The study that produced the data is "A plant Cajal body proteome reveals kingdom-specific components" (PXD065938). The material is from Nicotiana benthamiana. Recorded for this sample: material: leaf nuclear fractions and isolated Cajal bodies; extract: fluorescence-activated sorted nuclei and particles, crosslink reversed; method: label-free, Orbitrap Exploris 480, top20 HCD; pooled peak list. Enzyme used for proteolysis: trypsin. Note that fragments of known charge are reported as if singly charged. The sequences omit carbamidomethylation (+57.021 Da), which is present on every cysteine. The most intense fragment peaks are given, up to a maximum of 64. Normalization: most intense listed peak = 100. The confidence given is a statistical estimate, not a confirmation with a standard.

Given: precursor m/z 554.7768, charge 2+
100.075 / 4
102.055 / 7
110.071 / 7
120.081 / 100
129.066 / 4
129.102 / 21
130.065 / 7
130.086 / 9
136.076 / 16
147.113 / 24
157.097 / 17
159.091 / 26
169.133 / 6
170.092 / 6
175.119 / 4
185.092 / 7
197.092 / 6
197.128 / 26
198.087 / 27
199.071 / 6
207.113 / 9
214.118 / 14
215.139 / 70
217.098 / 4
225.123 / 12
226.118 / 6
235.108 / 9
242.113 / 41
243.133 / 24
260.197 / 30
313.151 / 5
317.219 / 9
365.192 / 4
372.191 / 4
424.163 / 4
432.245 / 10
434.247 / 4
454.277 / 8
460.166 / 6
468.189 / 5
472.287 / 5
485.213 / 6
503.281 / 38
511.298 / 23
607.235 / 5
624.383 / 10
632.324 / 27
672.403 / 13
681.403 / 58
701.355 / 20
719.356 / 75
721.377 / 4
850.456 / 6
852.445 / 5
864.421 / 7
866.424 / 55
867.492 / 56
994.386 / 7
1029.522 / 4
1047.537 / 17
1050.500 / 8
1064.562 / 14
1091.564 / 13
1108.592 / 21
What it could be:
1. ELFSEAGDIK 85%
Modifications: none; Formula: C49H77N11O18; Monoisotopic mass: 1107.5448 Da; Matched intensity: 48%; Bond coverage: 7 of 9
Peak assignments: 102.055 a1, 120.081 F immonium, 129.066 AG internal, 129.102 y1-H2O, 130.086 y1-NH3, 147.113 y1, 207.113 FS-CO internal, 215.139 a2, 217.098 FS-H2O internal, 225.123 b2-H2O, 235.108 FS internal, 243.133 b2, 260.197 y2, 372.191 b3-H2O, 432.245 y4, 503.281 y5, 632.324 y6, 719.356 y7, 866.424 y8